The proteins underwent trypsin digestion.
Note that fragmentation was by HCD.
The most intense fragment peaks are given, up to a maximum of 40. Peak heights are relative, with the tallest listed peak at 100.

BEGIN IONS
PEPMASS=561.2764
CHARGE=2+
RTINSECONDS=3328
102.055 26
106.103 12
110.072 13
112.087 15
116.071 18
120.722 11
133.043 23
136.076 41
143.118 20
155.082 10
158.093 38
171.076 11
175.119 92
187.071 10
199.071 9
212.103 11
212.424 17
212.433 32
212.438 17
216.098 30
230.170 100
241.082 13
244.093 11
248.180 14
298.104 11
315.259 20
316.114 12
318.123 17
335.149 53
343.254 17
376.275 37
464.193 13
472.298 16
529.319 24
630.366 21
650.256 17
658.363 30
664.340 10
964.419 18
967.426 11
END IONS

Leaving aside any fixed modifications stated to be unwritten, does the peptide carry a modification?
Yes - a TMT 6/10/11-plex tag on the N-terminus and carbamidomethylation on C6.

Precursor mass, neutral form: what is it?
(m/z − 1.00728) × 2 = 1120.538 Da.

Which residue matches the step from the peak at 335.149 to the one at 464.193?
Observed difference: 129.044. Matching residue: glutamate (E). Residue mass: 129.043.

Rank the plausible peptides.
(tmt)-LEGEEC(cam)R
Conf.: 0.99

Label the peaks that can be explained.
102.06 imm E, 112.09 imm R-NH3, 133.04 imm C(cam), 158.09 y(1)-NH3, 175.12 y(1), 230.17 intact tag, 298.10 int EGE-H2O, 315.26 a(1), 316.11 int EGE, 318.12 y(2)-NH3, 335.15 y(2), 343.25 b(1), 464.19 y(3), 472.30 b(2), 529.32 b(3), 630.37 a(4), 650.26 y(5), 658.36 b(4)

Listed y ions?
y1, y2, y3 and y5.